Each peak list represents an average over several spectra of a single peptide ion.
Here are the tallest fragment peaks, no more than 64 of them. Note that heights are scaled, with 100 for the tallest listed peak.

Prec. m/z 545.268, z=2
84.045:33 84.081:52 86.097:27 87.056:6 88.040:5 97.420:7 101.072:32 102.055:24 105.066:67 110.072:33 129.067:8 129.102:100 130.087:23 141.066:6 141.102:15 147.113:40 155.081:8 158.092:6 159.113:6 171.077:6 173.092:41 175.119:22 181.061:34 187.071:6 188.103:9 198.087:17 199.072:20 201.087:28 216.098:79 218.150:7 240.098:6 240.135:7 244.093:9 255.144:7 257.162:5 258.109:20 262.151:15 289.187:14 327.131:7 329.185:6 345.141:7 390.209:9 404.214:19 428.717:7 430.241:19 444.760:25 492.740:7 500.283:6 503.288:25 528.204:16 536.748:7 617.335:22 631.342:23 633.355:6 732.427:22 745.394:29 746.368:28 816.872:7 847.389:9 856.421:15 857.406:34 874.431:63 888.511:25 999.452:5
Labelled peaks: {"175.119": "y1", "262.151": "y2", "390.209": "y3", "503.288": "y4", "617.335": "y5", "745.394": "y6", "874.431": "y7", "216.098": "b2", "345.141": "b3", "158.092": "y1-NH3", "856.421": "y7-H2O", "857.406": "y7-NH3", "428.717": "y7-H2O++", "198.087": "b2-H2O", "199.072": "b2-NH3", "327.131": "b3-H2O", "188.103": "a2", "329.185": "int. LQS", "84.045": "Imm-E-H2O", "86.097": "Imm-L/I", "87.056": "Imm-N", "101.072": "Imm-Q", "102.055": "Imm-E"}
Sequences that fit:
1. TNEQNLQSR: 99%
Mods: none | Elemental formula: C42H72N16O18 | Monoisotopic mass: 1088.5210 Da | Intensity explained: 39% | Cleavages seen: 7 of 8 | Source protein: Outer membrane porin PhoE (phoE, P02932) | Position in protein: 214-222

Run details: Sample source (organism): Escherichia coli. MS/MS fragmentation: HCD.